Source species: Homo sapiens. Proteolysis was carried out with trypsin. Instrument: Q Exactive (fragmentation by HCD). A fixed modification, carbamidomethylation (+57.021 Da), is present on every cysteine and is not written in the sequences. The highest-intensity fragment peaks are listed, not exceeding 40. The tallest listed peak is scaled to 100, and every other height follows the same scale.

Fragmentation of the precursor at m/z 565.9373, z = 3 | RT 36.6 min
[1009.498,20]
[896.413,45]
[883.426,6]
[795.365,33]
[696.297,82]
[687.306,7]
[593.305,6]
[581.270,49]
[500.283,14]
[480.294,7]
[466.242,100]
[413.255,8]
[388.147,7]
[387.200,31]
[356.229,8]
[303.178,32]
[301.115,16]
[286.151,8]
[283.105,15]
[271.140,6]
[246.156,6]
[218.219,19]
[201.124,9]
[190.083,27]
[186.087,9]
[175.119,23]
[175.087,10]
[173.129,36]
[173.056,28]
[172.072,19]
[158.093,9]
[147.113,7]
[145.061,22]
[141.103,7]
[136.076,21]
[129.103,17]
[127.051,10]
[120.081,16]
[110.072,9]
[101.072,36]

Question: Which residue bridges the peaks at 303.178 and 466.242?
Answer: Here the gap is 163.064, a match for tyrosine (Y) with its residue mass of 163.063.

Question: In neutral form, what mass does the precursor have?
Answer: In daltons, 1694.790, from (m/z − 1.00728) × 3.

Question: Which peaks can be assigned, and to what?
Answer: [(175.12, "y1 +R"), (246.16, "y2 +A"), (303.18, "y3 +G"), (466.24, "y4 +Y"), (581.27, "y5 +D"), (696.30, "y6 +D"), (795.37, "y7 +V"), (896.41, "y8 +T"), (1009.50, "y9 +I"), (173.06, "b2 +DG"), (301.12, "b3 +Q"), (388.15, "b4 +S"), (687.31, "b6 +GK[+114.0429]"), (158.09, "y1-17"), (286.15, "y3-17"), (283.11, "b3-18"), (883.43, "b8-18"), (145.06, "a2"), (173.13, "internal-TV-28"), (186.09, "internal-GQ"), (201.12, "internal-TV"), (356.23, "internal-K[+114.0429]I"), (387.20, "internal-SGK[+114.0429]"), (413.26, "internal-GK[+114.0429]I"), (500.28, "internal-SGK[+114.0429]I"), (101.07, "imm(Q)"), (136.08, "imm(Y)")]

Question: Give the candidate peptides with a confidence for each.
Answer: DGQSGK[+114.0429]ITVDDYGAR
Certainty: 99%

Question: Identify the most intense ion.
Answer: The ion at m/z 466.242 is y4, corresponding to the last 4 residues (YGAR), charge 1+.

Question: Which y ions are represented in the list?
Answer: y1, y2, y3, y4, y5, y6, y7, y8 and y9.